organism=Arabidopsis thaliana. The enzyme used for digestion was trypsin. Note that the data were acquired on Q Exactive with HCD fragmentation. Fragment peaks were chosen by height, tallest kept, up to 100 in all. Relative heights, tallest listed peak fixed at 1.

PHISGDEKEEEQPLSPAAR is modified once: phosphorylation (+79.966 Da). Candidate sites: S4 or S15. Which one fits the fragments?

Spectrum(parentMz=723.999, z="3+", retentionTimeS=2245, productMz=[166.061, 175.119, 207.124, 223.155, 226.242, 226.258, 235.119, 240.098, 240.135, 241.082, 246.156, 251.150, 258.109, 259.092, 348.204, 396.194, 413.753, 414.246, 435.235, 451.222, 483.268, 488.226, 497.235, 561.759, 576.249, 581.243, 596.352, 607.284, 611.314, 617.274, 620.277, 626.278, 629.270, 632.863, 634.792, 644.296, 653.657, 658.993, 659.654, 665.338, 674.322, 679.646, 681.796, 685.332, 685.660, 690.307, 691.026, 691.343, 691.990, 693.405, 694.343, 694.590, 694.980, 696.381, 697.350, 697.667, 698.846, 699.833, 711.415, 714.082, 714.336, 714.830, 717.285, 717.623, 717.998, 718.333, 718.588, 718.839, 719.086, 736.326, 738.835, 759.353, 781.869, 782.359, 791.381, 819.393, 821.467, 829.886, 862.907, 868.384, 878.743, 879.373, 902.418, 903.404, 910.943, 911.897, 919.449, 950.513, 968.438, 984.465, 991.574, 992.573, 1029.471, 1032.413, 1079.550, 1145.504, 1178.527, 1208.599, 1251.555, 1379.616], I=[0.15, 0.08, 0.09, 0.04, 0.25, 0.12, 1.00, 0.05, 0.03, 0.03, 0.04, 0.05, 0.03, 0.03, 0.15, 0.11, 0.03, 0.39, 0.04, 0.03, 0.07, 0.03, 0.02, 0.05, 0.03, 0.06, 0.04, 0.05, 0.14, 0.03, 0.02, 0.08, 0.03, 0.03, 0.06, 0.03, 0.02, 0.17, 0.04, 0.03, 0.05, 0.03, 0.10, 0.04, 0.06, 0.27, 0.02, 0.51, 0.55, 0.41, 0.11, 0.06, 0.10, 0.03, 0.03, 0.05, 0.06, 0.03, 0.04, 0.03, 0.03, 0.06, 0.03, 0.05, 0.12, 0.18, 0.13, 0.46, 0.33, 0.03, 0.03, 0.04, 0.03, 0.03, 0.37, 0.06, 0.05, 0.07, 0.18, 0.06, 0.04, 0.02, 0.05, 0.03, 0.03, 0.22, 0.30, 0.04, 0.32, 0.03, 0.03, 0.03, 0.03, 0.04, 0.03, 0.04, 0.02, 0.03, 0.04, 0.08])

S15 accounts for y7²⁺ at 396.194, b11²⁺ at 626.278 and b12²⁺ at 690.307, which S4 cannot do. The modification lies on S15, hence PHISGDEKEEEQPLS(+79.97)PAAR.

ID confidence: 0.99
Fragment annotation:
y1	175.119
a2	207.124
internal-HI-CO	223.155
b2	235.119
internal-EQ-H2O	240.098
internal-PAA	240.135
internal-EE-H2O	241.082
y2	246.156
internal-HI	251.150
internal-EQ	258.109
internal-EE	259.092
b3	348.204
y7²⁺	396.194
y4	414.246
b4	435.235
y8-H2O²⁺	451.222
y5-H3PO4	483.268
b9-H2O²⁺	488.226
b9²⁺	497.235
b10²⁺	561.759
y5	581.243
y6-H3PO4	596.352
b6	607.284
b11-H2O²⁺	617.274
b11²⁺	626.278
b12-NH3²⁺	681.796
b12²⁺	690.307
precursor-H3PO4³⁺	691.343
y7-H3PO4	693.405
precursor-H2O³⁺	717.998
precursor-H2O³⁺ M+1	718.333
b7	736.326
b13²⁺	738.835
y13²⁺	782.359
y7	791.381
y15-H3PO4²⁺	819.393
y8-H3PO4	821.467
b15-H3PO4²⁺	829.886
y16-H3PO4²⁺	862.907
y15²⁺	868.384
y8-NH3	902.418
y16²⁺	911.897
y8	919.449
y9-H3PO4	950.513
y17²⁺	968.438
y10-H3PO4	1079.550
y11-H3PO4	1208.599
b11	1251.555
b12	1379.616